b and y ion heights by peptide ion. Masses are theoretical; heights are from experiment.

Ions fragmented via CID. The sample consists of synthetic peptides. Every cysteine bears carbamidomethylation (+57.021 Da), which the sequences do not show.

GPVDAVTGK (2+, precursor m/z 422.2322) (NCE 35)
147.113	10	y1
155.081	250	b2
204.134	70	y2
254.150	200	b3
305.182	210	y3
345.195	80	y7++
369.177	140	b4
393.721	220	y8++
404.250	200	y4
440.214	80	b5
475.287	210	y5
539.282	70	b6
590.314	999	y6
640.330	50	b7
689.383	549	y7
697.352	10	b8

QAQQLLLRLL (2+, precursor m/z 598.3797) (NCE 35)
200.103	10	b2
245.186	130	y2
328.162	40	b3
370.773	20	y6++
401.287	519	y3
434.803	10	y7++
456.220	40	b4
476.290	999	b8++
498.832	50	y8++
514.371	360	y4
532.832	929	b9++
534.350	40	y9++
569.304	80	b5
627.455	330	y5
682.388	100	b6
740.539	110	y6
795.472	180	b7
868.598	90	y7
951.573	280	b8
996.656	70	y8
1064.657	40	b9
1067.693	10	y9

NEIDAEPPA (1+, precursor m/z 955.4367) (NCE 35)
284.160	629	y3
357.177	80	b3
413.203	100	y4
472.204	30	b4
484.240	30	y5
543.241	40	b5
599.267	40	y6
672.284	999	b6
712.351	30	y7
769.336	160	b7
866.389	40	b8

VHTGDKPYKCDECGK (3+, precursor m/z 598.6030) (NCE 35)
237.135	287	b2
338.182	53	b3
364.165	53	y3
384.636	21	y6++
448.684	11	y7++
449.725	32	b8++
493.208	181	y4
510.231	85	b5
578.742	64	y9++
608.234	32	y5
638.326	11	b6
642.789	468	y10++
651.301	11	b11++
715.822	32	b12++
728.813	287	y12++
768.265	106	y6
779.337	999	y13++
795.837	21	b13++
824.348	21	b14++
847.867	11	y14++
896.360	21	y7
1156.476	21	y9

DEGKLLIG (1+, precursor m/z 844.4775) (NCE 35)
430.193	60	b4
543.386	160	y5
600.408	50	y6
656.361	450	b6
729.451	60	y7
769.445	999	b7

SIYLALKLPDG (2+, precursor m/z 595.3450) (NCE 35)
201.123	50	b2
288.119	539	y3
364.187	240	b3
401.203	190	y4
451.789	20	b8++
477.271	210	b4
495.287	430	y9++
500.315	150	b9++
529.298	689	y5
548.308	340	b5
551.829	70	y10++
557.829	270	b10++
642.382	669	y6
661.392	320	b6
713.419	619	y7
789.487	160	b7
826.503	200	y8
902.571	999	b8
989.567	230	y9
999.624	10	b9

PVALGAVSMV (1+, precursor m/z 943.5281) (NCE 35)
268.166	30	b3
381.250	70	b4
435.227	20	y4
438.271	60	b5
509.308	529	b6
563.286	80	y6
608.377	939	b7
676.370	190	y7
695.409	669	b8
747.407	140	y8
826.449	999	b9

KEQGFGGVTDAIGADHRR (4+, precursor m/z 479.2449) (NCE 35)
175.119	20	y1
234.643	100	y3++
295.650	40	b5++
324.161	30	b6++
327.675	20	y5++
331.220	10	y2
337.509	20	y9+++
352.672	30	b7++
356.186	140	y6++
371.192	549	y10+++
386.203	30	b3
402.206	190	b8++
404.214	130	y11+++
412.728	110	y7++
423.222	60	y12+++
442.229	250	y13+++
443.225	160	b4
448.246	310	y8++
452.730	130	b9++
468.279	70	y3
491.252	20	y14+++
505.760	519	y9++
510.243	90	b10++
528.586	20	b16+++
545.762	60	b11++
552.945	20	y16+++
556.284	999	y10++
580.620	20	b17+++
583.306	20	y4
590.293	230	b5
595.959	50	y17+++
602.304	50	b12++
605.818	160	y11++
630.815	20	b13++
634.329	160	y12++
647.315	80	b6
654.343	220	y5
662.839	430	y13++
704.336	160	b7
723.847	10	b15++
803.405	150	b8